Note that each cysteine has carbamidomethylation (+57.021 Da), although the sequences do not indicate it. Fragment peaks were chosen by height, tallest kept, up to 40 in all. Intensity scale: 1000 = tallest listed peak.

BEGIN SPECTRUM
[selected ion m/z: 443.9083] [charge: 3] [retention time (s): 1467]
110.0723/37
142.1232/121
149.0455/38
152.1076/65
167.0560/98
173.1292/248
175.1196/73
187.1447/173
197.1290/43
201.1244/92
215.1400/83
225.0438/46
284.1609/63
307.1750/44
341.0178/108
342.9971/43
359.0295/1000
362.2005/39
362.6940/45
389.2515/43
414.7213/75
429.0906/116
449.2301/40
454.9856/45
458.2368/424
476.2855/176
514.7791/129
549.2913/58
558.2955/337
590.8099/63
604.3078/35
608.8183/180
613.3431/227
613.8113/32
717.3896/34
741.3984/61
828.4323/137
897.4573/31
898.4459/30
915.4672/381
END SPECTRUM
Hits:
#1 LTSISSQHSTLR [confident]
Molecular formula: C55H96N18O20
Precursor mass error: -1.3 ppm
Explained intensity: 64%
Cleavages seen: 10 of 11
Source protein: Zinc finger protein 114 (ZNF114, Q8NC26)
Position in protein: 76-87
Ion assignments:
y8++: 458.2368
y8+: 915.4672
y10++: 558.2955
int. SI-CO: 173.1292
y5+: 613.3431
y11++: 608.8183
y4+: 476.2855
a2+: 187.1447
y7+: 828.4323
y9++: 514.7791
int. SI: 201.1244
b2+: 215.1400
y7++: 414.7213
y1+: 175.1196
b3-H2O+: 284.1609
y6+: 741.3984
y10-H2O++: 549.2913
y6-NH3++: 362.6940
y5++: 307.1750
y3+: 389.2515
b2-H2O+: 197.1290
y8-H2O++: 449.2301
y6-H2O++: 362.2005
imm(H): 110.0723
y8-H2O+: 897.4573
y8-NH3+: 898.4459

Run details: Organism(s): Homo sapiens. The data were collected using HCD fragmentation.